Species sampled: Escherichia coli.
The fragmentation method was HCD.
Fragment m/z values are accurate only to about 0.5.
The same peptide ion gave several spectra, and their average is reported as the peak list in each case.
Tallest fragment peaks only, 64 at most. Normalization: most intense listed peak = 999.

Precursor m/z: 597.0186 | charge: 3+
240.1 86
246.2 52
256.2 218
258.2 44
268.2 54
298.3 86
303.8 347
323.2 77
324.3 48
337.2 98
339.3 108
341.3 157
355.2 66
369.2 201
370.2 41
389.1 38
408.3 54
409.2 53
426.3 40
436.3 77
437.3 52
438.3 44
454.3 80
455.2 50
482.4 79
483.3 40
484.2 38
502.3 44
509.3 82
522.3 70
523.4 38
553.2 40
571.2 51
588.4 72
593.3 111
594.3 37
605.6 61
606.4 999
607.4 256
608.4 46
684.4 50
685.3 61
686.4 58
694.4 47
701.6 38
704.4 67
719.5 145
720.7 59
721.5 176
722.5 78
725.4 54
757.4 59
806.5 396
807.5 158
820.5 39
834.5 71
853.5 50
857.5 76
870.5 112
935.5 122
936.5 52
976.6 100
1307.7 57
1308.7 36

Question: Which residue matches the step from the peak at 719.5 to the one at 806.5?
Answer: The match is serine (S): gap 87.0, residue mass 87.0.

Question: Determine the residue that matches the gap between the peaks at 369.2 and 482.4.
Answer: Gap 113.2: leucine or isoleucine (L/I), residue mass 113.1.

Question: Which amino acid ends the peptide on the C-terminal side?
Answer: Lysine [K].

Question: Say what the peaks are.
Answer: y2+ +VK = 246.2; y7+ = 719.5; y8+ +S = 806.5; y10+ +GL = 976.6; y11++ +E = 553.2; y13+ +SD = 1307.7; b3+ +ALA = 256.2; b4+ +L = 369.2; b5+ +L = 482.4; b7+ +SD = 684.4; b9+ +EG = 870.5; a4+ = 341.3; a5+ = 454.3; b4+ 13C = 370.2; y7+ 13C = 720.7; y8+ 13C = 807.5; y13+ 13C = 1308.7

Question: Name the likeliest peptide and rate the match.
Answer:
1. ALALLSDEGLSL[Label:13C(6)]PGISVK: firm, 99%

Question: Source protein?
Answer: Protein YecM (yecM, P52007), residues 129 to 146.